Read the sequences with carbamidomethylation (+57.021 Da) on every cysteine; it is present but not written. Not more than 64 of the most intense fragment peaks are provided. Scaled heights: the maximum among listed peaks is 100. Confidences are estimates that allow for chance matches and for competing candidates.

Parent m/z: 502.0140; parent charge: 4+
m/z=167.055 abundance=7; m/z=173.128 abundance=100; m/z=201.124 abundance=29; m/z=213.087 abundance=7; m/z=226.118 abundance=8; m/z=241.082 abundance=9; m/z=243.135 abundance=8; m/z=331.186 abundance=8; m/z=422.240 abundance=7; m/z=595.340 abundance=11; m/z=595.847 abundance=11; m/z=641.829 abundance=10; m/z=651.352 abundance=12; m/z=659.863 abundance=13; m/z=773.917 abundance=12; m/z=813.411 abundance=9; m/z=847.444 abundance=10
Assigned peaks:
m/z 173.13: a2
m/z 201.12: b2
m/z 243.14: int. LE
m/z 595.34: y10++
m/z 595.85: y10++ M+1
m/z 651.35: y11-NH3++
m/z 659.86: y11++
m/z 773.92: y13++
m/z 847.44: y7
Leading candidate: SLEEDLETLKSLEKENK
Probability: 90%
Modified residues: none
Molecular formula: C85H145N21O34
Error: +0.3 ppm
Share of listed intensity explained: 76%

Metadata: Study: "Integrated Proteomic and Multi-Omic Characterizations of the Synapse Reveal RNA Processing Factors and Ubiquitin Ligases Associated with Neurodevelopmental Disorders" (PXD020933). Organisms in this study: Homo sapiens and Mus musculus. The sample: material: fetal cortex; time: third trimester; extract: postsynaptic density fraction. Proteolysis was carried out with trypsin. The spectra come from Q Exactive, and fragmentation was by HCD.